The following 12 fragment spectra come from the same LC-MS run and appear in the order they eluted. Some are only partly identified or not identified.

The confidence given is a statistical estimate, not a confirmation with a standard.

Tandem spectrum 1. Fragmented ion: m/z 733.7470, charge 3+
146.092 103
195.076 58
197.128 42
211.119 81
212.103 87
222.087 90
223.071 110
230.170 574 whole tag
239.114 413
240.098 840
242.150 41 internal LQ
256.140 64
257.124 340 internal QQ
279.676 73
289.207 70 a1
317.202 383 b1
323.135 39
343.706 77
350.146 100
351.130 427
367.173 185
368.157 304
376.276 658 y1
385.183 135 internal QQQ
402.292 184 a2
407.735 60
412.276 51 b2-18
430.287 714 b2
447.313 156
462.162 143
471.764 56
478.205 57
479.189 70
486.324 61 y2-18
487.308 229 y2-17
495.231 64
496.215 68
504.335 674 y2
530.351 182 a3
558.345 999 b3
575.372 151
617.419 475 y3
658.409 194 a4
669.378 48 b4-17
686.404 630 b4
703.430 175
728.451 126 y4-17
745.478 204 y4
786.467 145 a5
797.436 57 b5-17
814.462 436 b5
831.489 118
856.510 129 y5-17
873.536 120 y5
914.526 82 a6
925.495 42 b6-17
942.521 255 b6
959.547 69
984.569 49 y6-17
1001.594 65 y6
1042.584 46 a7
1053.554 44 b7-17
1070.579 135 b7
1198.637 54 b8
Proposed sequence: [TMT6plex]-SLQQQQQQQQQLQK[TMT6plex] [secure, 99%]
Formula: C87[13C]8H161N27[15N]2O30
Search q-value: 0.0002

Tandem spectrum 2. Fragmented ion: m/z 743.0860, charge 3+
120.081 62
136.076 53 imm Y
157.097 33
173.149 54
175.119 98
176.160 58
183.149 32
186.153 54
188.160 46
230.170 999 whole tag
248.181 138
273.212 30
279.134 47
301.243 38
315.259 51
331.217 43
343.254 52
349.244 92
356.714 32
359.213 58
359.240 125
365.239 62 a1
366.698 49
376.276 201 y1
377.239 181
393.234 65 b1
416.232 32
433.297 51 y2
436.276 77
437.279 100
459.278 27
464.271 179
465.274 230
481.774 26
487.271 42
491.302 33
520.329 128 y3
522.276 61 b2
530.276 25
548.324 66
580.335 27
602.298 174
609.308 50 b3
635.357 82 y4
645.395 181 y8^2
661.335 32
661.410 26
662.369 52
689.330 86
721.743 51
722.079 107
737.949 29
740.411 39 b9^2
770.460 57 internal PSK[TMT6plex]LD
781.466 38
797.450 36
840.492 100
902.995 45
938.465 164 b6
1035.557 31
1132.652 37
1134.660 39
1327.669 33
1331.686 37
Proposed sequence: [TMT6plex]-YESLTDPSK[TMT6plex]LDSGK[TMT6plex] [secure, 99%]
Formula: C90[13C]12H166N19[15N]3O32
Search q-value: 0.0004

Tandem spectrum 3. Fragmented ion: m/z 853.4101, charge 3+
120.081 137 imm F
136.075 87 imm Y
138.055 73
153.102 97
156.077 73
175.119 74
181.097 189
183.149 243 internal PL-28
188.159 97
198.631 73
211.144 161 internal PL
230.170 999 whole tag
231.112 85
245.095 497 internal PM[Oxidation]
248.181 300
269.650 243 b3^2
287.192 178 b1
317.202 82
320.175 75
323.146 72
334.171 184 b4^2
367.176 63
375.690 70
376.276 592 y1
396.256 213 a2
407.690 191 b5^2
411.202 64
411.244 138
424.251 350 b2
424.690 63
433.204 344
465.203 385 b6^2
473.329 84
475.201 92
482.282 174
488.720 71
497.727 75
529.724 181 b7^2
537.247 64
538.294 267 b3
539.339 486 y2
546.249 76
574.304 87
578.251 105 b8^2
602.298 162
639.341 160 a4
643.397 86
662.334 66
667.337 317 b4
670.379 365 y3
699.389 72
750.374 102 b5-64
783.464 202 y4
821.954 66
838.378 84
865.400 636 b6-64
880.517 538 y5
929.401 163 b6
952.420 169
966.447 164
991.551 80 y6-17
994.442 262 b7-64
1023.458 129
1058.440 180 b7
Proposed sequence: [TMT6plex]-GHNEM[Oxidation]DEPM[Oxidation]FTQPLMYK[TMT6plex] [secure, 99%]
Formula: C106[13C]8H174N24[15N]2O34S3
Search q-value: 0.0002

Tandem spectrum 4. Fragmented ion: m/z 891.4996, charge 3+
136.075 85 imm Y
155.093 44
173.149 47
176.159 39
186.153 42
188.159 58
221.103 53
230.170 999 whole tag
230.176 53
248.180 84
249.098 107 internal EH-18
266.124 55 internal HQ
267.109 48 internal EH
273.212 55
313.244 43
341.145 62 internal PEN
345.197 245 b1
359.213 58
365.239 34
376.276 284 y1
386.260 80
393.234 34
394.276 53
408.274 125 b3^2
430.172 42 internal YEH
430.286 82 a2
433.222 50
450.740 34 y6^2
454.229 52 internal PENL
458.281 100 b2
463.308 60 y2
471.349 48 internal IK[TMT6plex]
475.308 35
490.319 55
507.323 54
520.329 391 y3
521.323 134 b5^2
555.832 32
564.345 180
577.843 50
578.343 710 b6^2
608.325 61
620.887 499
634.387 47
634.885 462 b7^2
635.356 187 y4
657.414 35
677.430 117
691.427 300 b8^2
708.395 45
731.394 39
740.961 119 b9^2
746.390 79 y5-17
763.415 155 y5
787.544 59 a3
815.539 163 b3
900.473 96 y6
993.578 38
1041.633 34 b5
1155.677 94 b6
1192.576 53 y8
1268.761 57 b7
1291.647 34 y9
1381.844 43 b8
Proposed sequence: [TMT6plex]-DIK[TMT6plex]PENLLVYEHQDGSK[TMT6plex] [secure, 99%]
Formula: C111[13C]12H197N26[15N]3O36
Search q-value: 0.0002

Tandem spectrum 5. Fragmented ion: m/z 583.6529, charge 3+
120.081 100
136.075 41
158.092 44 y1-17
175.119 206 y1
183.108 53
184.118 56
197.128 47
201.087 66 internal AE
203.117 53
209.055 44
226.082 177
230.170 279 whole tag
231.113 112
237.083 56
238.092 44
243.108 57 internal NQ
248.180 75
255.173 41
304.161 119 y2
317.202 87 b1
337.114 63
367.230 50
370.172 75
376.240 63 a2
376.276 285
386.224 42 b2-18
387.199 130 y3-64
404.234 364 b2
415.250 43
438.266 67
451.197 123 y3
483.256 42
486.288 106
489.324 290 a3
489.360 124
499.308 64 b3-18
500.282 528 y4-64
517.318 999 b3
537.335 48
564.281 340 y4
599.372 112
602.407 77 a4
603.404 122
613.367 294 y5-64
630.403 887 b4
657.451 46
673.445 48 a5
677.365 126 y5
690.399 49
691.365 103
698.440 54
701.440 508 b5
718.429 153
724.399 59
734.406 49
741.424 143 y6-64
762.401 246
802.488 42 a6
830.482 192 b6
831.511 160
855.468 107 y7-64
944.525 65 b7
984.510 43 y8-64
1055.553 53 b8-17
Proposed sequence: [TMT6plex]-SSLLAENQILM[Oxidation]ER [secure, 99%]
Formula: C71[13C]4H130N19[15N]O25S
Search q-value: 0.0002

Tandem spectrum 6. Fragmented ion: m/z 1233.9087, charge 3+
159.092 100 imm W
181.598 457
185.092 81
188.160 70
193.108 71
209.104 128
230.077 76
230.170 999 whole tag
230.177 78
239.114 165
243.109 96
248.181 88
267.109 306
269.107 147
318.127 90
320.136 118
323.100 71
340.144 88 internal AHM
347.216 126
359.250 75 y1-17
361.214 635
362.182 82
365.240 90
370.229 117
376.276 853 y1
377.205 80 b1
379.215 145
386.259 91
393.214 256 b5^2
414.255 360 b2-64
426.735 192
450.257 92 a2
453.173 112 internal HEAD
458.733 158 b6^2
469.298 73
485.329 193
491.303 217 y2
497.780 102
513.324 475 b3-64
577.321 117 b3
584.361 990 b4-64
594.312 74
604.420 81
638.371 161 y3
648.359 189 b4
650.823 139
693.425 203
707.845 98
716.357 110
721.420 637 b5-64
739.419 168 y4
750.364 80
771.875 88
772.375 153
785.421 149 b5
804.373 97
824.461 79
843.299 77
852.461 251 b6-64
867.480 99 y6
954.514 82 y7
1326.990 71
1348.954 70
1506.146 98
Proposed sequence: [TMT6plex]-M[Oxidation]TVAHMWFDNQIHEADTTEDQSGATFDK[TMT6plex] [probable, 90%]
Formula: C154[13C]8H241N39[15N]2O54S2
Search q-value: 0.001

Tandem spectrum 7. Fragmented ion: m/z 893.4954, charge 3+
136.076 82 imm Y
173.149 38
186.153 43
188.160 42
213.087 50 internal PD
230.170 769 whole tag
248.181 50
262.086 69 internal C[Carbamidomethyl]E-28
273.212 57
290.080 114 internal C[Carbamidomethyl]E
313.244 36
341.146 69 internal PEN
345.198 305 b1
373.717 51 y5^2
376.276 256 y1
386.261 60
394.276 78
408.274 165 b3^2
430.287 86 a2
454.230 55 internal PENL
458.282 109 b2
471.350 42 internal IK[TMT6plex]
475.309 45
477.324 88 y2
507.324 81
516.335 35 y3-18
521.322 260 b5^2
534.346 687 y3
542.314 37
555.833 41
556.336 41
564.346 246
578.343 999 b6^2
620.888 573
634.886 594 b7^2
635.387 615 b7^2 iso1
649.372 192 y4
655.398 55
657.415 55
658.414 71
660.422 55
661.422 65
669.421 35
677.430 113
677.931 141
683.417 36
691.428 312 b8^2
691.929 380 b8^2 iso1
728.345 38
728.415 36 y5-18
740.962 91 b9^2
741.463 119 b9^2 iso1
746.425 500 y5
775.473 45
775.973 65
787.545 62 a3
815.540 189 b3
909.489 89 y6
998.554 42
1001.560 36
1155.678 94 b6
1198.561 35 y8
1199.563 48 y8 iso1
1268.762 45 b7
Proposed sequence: [TMT6plex]-DIK[TMT6plex]PENLLVC[Carbamidomethyl]EYPDGTK[TMT6plex] [secure, 99%]
Formula: C111[13C]12H199N24[15N]3O36S
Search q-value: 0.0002

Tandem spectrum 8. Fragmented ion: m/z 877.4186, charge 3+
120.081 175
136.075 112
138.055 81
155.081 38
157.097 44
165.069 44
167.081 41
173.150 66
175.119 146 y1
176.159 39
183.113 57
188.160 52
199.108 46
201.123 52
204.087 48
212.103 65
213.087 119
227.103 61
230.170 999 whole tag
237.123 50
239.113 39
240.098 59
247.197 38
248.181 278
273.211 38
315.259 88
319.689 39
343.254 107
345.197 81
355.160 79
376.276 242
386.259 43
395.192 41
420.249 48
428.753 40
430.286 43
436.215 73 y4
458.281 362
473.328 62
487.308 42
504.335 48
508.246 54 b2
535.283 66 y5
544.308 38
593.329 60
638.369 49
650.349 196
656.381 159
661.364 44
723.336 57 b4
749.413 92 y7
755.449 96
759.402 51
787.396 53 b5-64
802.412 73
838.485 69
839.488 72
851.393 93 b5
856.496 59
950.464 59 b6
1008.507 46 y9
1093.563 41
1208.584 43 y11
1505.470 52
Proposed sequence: [TMT6plex]-M[Oxidation]MSQQVQQSEEAMQTLVSSSR [favoured, 65%] / [TMT6plex]-MM[Oxidation]SQQVQQSEEAMQTLVSSSR [outside chance, 25%]
The site of the modification is ambiguous.

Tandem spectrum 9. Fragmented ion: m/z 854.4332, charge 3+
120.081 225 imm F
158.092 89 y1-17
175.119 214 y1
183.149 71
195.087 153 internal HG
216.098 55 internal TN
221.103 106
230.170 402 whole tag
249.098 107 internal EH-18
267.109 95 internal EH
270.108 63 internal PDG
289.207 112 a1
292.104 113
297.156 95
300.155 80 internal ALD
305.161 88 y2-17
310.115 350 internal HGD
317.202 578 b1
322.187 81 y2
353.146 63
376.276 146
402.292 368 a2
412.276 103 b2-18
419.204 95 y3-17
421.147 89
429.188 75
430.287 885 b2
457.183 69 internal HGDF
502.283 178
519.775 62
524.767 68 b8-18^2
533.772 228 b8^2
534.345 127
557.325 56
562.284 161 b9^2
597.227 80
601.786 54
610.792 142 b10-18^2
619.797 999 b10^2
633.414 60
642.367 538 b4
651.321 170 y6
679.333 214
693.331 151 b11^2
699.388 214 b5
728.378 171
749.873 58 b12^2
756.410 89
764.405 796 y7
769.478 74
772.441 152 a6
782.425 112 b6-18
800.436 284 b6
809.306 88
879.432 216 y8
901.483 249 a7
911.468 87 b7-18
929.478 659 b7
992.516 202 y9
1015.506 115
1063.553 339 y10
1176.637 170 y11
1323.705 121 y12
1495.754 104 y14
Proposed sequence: [TMT6plex]-SIPDGTEHGDFLALDLGGTNFR [secure, 99%]
Formula: C110[13C]4H174N29[15N]O37
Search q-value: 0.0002

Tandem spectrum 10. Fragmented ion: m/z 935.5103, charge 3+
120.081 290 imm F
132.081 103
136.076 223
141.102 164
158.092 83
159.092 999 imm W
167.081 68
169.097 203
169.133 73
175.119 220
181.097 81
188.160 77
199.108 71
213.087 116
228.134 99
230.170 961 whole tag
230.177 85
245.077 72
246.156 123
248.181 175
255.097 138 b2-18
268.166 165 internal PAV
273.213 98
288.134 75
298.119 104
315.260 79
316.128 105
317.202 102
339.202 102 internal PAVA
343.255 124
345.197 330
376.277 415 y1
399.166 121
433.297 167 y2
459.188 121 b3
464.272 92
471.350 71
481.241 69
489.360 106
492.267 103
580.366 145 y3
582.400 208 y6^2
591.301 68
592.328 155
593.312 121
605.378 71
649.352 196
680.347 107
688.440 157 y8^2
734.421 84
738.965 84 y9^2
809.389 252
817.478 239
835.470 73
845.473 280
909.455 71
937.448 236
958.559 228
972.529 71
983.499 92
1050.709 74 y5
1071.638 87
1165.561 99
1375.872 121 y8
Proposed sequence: [Acetyl]-TEWETATPAVAETPDIK[TMT6plex]LFGK[TMT6plex] [probable, 90%]
Formula: C123[13C]8H204N26[15N]2O39
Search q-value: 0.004

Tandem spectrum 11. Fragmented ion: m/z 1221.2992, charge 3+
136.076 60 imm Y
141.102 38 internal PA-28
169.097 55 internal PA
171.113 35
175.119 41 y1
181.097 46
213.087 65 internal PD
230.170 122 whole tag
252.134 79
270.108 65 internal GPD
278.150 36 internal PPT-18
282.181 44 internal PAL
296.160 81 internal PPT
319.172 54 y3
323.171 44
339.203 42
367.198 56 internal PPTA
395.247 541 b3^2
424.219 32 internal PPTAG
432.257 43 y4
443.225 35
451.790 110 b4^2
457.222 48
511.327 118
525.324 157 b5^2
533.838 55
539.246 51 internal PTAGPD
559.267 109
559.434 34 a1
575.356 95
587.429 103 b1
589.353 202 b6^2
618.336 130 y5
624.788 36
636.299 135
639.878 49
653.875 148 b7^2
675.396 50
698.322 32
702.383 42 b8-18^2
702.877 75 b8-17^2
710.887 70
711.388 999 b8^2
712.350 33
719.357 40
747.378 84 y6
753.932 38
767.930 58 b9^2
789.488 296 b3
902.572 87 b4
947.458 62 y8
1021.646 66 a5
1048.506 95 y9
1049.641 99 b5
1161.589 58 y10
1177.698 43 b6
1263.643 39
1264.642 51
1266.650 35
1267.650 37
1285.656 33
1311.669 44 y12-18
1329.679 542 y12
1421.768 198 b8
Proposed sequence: [TMT6plex]-K[TMT6plex]SDLFQEDLYPPTAGPDPALTAEEWLSGR [secure, 99%]
Formula: C160[13C]8H255N37[15N]2O52
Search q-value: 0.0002

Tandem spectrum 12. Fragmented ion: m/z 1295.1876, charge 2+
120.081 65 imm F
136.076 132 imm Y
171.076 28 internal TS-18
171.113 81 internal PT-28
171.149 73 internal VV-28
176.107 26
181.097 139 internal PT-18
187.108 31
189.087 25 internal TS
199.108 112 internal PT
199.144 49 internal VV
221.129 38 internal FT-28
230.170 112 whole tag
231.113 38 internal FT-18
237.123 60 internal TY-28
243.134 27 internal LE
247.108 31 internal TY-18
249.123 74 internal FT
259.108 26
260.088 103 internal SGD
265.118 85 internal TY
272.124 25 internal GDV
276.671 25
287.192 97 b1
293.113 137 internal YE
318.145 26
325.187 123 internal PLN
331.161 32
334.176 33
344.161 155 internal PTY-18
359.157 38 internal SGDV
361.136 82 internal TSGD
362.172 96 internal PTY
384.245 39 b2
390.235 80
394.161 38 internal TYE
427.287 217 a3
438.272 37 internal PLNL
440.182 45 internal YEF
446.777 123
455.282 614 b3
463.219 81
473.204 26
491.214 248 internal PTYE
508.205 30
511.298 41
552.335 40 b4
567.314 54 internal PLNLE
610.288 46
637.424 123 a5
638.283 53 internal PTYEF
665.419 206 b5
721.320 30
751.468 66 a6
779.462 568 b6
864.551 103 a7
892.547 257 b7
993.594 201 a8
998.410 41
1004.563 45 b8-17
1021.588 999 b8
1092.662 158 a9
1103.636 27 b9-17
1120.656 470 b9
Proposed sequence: [TMT6plex]-GPAPLNLEVPTYEFTSGDVVVVG [probable, 90%]
Formula: C116[13C]4H186N25[15N]O37
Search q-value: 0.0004

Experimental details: Source species: Rattus norvegicus. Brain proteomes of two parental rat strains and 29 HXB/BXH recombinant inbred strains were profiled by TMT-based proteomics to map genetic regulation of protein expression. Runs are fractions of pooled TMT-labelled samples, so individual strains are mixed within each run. The sample was digested using trypsin. Instrument: Orbitrap Fusion; fragmentation: HCD.